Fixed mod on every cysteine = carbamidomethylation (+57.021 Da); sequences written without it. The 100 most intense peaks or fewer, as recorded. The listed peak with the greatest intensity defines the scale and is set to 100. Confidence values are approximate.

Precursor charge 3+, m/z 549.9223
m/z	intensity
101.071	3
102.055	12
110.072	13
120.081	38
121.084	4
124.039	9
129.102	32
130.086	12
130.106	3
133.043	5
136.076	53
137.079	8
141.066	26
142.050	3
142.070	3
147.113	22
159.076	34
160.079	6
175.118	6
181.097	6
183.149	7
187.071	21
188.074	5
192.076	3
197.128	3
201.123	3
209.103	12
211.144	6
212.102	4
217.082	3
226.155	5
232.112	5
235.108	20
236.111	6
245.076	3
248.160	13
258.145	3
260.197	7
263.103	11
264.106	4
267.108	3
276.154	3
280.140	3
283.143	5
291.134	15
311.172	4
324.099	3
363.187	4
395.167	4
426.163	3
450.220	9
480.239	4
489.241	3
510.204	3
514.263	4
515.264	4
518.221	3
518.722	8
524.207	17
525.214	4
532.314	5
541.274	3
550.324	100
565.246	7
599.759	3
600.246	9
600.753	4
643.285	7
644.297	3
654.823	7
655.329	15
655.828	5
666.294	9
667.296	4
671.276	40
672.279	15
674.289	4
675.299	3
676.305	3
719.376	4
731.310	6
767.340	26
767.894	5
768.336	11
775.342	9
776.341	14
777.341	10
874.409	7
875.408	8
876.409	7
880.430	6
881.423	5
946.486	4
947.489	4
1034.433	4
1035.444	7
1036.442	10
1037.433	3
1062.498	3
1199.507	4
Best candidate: AHADEFPLTTDSSEK [secure]
Elemental formula: C70H106N18O28
Calculated mass: 1646.7424 Da
Precursor mass error: +1.6 ppm
Matched intensity: 34%
Cleavages seen: 13 of 14
Taxon: Mus musculus
Matched peaks:
ion	m/z
Imm-E	102.055
Imm-H	110.072
Imm-F	120.081
Imm-F M+1	121.084
y_1-H2O	129.102
y_1-NH3	130.086
y_1-H2O M+1	130.106
y_1	147.113
b_2	209.103
y_2-H2O	258.145
y_2	276.154
b_3	280.140
y_3	363.187
b_4	395.167
y_4	450.220
y_9-H2O^2	480.239
y_9^2	489.241
b_5	524.207
b_5 M+1	525.214
y_5	565.246
b_12^2	643.285
y_6	666.294
y_6 M+1	667.296
b_6	671.276
b_6 M+1	672.279
y_7	767.340
y_7 M+1	768.336
y_8	880.430
Likely also present: GEDFYCVTCHETK, charge 3, m/z 549.23; its peaks: b_2 187.071, y_2 248.160, y_4 514.263, y_5 674.289, y_6 775.342, y_7 874.409, y_8 1034.433

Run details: Species sampled: Mus musculus. Conditions of this sample: genotype: wild type; material: skeletal muscle; extract: integral membrane fraction (carbonate-extracted); time: adult. The digest was prepared with trypsin.